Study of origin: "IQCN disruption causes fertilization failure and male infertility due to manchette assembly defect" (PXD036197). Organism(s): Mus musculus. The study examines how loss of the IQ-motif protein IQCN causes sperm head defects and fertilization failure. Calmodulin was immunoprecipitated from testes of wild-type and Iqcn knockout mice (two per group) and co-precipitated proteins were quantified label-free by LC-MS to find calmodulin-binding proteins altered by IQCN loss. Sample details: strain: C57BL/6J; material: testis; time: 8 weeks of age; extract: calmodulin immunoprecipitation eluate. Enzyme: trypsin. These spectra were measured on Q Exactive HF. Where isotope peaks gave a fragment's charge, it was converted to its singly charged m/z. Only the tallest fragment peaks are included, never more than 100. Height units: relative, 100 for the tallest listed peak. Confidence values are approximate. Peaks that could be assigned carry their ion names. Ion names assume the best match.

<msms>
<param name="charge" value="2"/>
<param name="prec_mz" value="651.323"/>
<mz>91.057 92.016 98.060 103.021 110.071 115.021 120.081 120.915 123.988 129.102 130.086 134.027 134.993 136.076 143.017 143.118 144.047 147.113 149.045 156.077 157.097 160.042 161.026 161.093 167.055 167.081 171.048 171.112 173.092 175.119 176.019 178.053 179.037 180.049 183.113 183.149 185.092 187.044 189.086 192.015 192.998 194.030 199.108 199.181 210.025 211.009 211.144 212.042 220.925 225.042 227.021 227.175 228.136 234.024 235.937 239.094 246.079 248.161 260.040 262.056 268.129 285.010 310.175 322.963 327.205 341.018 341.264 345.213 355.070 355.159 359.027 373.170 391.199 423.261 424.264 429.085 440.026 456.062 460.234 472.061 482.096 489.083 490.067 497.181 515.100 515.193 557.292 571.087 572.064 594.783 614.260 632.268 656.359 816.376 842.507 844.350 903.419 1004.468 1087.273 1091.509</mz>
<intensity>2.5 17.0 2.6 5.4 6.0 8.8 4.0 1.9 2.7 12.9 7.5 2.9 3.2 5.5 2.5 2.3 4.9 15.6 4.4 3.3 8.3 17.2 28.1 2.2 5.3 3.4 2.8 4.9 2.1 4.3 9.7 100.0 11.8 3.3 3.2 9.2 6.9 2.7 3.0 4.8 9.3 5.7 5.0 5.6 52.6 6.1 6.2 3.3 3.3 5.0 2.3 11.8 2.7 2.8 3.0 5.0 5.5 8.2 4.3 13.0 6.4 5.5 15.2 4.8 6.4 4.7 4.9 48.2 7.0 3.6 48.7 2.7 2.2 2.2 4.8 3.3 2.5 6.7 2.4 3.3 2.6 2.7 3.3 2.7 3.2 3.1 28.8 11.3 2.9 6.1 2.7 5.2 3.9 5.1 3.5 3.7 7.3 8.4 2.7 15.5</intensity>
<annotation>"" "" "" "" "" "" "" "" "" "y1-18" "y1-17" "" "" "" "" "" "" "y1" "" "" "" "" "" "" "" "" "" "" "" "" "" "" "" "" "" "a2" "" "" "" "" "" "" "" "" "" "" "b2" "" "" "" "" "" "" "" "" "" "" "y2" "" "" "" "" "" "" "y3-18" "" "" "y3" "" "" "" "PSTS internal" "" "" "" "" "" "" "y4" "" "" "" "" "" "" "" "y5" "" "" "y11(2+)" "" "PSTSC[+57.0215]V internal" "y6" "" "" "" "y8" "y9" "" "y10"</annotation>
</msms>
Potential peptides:
* LPSTSC[+57.0215]VPDPTK	99%
Explained intensity: 24% | Bond coverage: 10 of 11 | Protein match: Axonemal dynein light intermediate polypeptide 1 (Dnali1, Q8BVN8) | Residues: 52-63 | Organism: Mus musculus